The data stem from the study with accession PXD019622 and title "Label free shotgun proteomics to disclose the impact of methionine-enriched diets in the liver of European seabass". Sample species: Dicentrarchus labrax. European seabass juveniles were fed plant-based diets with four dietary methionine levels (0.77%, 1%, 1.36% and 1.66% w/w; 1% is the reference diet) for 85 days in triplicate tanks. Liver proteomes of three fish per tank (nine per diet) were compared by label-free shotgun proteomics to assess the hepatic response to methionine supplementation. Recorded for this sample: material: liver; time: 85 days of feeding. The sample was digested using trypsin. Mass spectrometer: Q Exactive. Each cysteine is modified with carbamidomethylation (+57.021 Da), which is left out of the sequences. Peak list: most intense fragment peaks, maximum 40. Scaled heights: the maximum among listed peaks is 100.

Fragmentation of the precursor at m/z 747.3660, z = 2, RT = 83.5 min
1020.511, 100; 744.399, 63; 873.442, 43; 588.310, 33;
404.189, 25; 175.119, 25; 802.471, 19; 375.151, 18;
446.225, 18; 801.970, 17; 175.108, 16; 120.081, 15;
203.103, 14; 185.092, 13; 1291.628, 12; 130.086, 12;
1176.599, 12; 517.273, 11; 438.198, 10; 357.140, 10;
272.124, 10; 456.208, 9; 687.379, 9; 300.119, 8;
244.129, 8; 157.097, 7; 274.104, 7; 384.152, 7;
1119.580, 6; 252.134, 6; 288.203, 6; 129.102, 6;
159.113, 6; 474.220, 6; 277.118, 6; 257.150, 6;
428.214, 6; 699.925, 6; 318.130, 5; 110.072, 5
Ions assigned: 175.119 y1 +R, 404.189 y4 +GGD, 517.273 y5 +I, 588.310 y6 +A, 687.379 y7 +V, 744.399 y8 +G, 873.442 y9 +E, 1020.511 y10 +F, 1119.580 y11 +V, 1176.599 y12 +G, 1291.628 y13 +D, 203.103 b2 +TT, 318.130 b3 +D, 375.151 b4 +G, 474.220 b5 +V, 185.092 b2-H2O, 300.119 b3-H2O, 357.140 b4-H2O, 456.208 b5-H2O, 175.108 a2, 446.225 a5, 129.102 GV-CO internal, 157.097 GV internal, 272.124 DGV internal, 274.104 TDG internal, 277.118 FE internal, 120.081 immonium F
What it could be:
* TTDGVFEGVAIGGDR (confidence 0.99)
Modified residues: none
Chemical formula: C63H100N18O24
Calculated mass: 1492.7158 Da
Precursor error: +1.1 ppm
Explained intensity: 82%
Backbone bonds with an ion: 11 of 14
Order not shown by the fragments: G12-D14